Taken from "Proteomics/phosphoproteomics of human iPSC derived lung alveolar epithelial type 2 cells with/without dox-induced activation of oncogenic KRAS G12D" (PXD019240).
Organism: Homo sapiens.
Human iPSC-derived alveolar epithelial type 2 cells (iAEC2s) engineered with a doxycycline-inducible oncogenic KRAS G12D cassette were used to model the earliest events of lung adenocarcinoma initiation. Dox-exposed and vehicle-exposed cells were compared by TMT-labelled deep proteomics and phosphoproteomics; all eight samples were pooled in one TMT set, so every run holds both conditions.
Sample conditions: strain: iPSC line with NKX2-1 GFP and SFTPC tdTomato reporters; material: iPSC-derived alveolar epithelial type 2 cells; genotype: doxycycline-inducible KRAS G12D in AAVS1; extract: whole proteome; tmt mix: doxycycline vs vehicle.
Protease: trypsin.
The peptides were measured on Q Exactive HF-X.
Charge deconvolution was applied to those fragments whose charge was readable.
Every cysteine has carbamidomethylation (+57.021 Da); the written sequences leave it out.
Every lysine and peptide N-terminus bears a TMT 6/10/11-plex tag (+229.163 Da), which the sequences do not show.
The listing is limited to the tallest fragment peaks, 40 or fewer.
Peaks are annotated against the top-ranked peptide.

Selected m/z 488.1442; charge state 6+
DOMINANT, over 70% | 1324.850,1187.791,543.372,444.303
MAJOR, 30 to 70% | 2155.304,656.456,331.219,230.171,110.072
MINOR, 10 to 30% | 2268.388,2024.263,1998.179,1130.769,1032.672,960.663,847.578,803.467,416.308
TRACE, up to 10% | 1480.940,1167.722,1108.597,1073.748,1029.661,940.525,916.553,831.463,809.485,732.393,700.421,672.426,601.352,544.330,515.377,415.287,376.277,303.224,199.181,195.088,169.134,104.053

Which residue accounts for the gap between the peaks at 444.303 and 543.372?
Observed 99.069, residue mass 99.068, matched to valine (V).

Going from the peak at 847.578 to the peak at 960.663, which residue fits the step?
The observed gap, 113.085, agrees with the residue mass of leucine or isoleucine (L/I), 113.084.

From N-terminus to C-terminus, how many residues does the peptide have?
Length: 19 residues.

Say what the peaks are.
- y(1), 376.277
- y(3), 847.578
- y(4), 960.663
- y(5), 1073.748
- y(6), 1130.769
- y(7), 1187.791
- y(8), 1324.850
- y(10), 1480.940
- y(13), 2024.263
- y(14), 2155.304
- y(15), 2268.388
- b(1), 331.219
- b(2), 444.303
- b(3), 543.372
- b(4), 656.456
- a(1), 303.224
- a(2), 416.308
- a(3), 515.377
- int HG, 195.088
- int GK, 415.287
- int GKE, 544.330
- int GKEG, 601.352
- imm M, 104.053
- imm H, 110.072
- cleaved tag, 230.171

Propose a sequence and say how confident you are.
TLVLLMGKEGVHGGLINKK
Confidence in the match: confident